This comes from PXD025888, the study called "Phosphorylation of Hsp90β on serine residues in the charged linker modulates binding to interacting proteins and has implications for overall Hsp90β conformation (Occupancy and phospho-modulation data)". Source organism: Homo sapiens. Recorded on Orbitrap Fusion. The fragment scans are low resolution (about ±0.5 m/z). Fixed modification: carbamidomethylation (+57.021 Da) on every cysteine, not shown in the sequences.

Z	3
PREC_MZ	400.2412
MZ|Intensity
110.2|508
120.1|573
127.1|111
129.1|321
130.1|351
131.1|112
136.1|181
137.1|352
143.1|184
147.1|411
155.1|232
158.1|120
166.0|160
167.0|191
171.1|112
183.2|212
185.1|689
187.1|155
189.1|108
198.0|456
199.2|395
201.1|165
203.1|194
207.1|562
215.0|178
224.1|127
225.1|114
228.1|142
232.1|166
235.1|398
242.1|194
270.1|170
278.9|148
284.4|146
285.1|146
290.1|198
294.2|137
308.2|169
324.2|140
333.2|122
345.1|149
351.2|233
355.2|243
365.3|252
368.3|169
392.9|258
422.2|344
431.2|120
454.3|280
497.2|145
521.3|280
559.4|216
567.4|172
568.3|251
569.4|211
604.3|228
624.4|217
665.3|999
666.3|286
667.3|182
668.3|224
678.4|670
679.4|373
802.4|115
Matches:
  IIAVHPHFVR(+10.01) (99%)
PTMs: a heavy SILAC label on R10
Formula: C51[13C]6H89N13[15N]4O11
Peak annotations: 110.2 Imm-H; 120.1 Imm-F; 185.1 y1; 333.2 y5²⁺; 431.2 y3; 568.3 y4; 665.3 y5; 666.3 y5 M+1; 802.4 y6